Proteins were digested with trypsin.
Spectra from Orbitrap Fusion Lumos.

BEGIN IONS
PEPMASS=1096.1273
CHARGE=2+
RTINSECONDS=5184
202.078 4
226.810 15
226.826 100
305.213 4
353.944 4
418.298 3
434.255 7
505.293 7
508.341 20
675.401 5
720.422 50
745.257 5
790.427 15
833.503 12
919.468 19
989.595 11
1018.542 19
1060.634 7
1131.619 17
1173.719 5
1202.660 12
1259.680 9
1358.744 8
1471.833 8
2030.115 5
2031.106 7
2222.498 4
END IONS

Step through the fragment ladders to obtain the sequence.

Precursor (2+) at m/z 1096.1273: neutral mass 2190.240 Da.

Start at 19.018 (water plus a proton) and follow the y series from the C-terminus:
y2 508.341: +489.323 = a gap that fits G + K(+304.21) (order open)
y4 720.422: +212.081 = a gap that fits D + P (order open)
y5 833.503: +113.081 = L/I
y? 989.595: +156.092 = a gap that fits R, or G + V (order open)
y? 1060.634: +71.039 = A
y? 1173.719: +113.085 = L/I
MH+ exceeds the last y ion by 1017.53, corresponding to an unassigned stretch

b ladder, read from the N-terminal end, beginning with a proton (1.007):
b1 434.255: +433.248 = E with the terminal +304.21
b2 505.293: +71.038 = A
b4 675.401: +170.108 = a gap that fits A + V, or G + L/I (order open)
b5 790.427: +115.026 = D
b6 919.468: +129.041 = E
b7 1018.542: +99.074 = V
b8 1131.619: +113.077 = L/I
b9 1202.660: +71.041 = A
b10 1259.680: +57.020 = G
b11 1358.744: +99.064 = V
b12 1471.833: +113.089 = L/I

Result: [+304.2071]-EA[170.108 Da]DEVLAGVL[212.081 Da][489.323 Da], incomplete where a mass is shown. L stands for leucine or isoleucine, which have the same mass.

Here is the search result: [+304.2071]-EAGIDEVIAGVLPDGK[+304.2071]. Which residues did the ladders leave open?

GI accounts for the 170.108 gap (calc. 170.106).
PD accounts for the 212.081 gap (calc. 212.080).
GK[+304.2071] accounts for the 489.323 gap (calc. 489.324).
The peptide's calculated mass is 2190.239 Da.

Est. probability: 99%
Marked peaks: y2 (508.341) | y4 (720.422) | y5 (833.503) | y7 (989.595) | y8 (1060.634) | y9 (1173.719) | b1 (434.255) | b2 (505.293) | b4 (675.401) | b5 (790.427) | b6 (919.468) | b7 (1018.542) | b8 (1131.619) | b9 (1202.660) | b10 (1259.680) | b11 (1358.744) | b12 (1471.833) | cleaved tag (305.213)